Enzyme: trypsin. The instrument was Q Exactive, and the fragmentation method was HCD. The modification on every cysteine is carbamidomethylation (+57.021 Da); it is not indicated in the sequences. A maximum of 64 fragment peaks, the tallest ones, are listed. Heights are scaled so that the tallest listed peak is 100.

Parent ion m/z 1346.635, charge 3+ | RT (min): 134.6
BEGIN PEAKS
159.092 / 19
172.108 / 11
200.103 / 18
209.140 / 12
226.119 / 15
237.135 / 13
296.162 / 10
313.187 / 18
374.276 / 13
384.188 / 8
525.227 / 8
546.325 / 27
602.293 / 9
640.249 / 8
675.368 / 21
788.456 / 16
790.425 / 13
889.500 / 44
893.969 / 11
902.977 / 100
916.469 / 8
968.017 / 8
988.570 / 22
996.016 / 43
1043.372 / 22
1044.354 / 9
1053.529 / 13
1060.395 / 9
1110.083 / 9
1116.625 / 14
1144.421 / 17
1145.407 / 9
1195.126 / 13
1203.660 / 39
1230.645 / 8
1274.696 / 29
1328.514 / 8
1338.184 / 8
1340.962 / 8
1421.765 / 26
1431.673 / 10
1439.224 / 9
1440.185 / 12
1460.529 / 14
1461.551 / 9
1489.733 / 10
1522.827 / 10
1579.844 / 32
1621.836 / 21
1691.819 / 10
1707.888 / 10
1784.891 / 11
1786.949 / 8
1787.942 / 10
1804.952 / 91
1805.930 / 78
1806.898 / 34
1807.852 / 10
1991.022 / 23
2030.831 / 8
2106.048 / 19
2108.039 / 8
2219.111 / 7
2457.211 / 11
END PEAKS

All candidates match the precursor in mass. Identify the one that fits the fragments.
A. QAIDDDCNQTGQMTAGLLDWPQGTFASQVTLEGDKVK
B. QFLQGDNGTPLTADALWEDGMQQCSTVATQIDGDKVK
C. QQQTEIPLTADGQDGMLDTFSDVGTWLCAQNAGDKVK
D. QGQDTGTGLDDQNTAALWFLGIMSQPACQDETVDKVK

Candidate A, QAIDDDCNQTGQMTAGLLDWPQGTFASQVTLEGDKVK. b and y ions matched: 27 for A, 3 for B, 2 for C and 1 for D.

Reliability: secure, 99%
Marked peaks: 374.276 -> y3; 546.325 -> y5; 675.368 -> y6; 788.456 -> y7; 889.500 -> y8; 988.570 -> y9; 1116.625 -> y10; 1203.660 -> y11; 1274.696 -> y12; 1421.765 -> y13; 1522.827 -> y14; 1579.844 -> y15; 790.425 -> y15^2; 1707.888 -> y16; 1804.952 -> y17; 902.977 -> y17^2; 1991.022 -> y18; 996.016 -> y18^2; 2106.048 -> y19; 1053.529 -> y19^2; 1110.083 -> y20^2; 1195.126 -> y22^2; 1230.645 -> y23^2; 1439.224 -> y27^2; 200.103 -> b2; 313.187 -> b3; 1060.395 -> b9; 1786.949 -> y17-H2O; 893.969 -> y17-H2O^2; 1338.184 -> y25-NH3^2; 296.162 -> b3-NH3; 525.227 -> b5-H2O; 1043.372 -> b9-NH3; 1144.421 -> b10-NH3; 1328.514 -> b12-H2O; 1460.529 -> b13-NH3; 2030.831 -> b19-NH3; 172.108 -> a2; 1340.962 -> precursor-NH3^3; 226.119 -> internal PQ; 384.188 -> internal PQGT; 602.293 -> internal PQGTFA; 159.092 -> imm. W; 1787.942 -> y17-H2O+i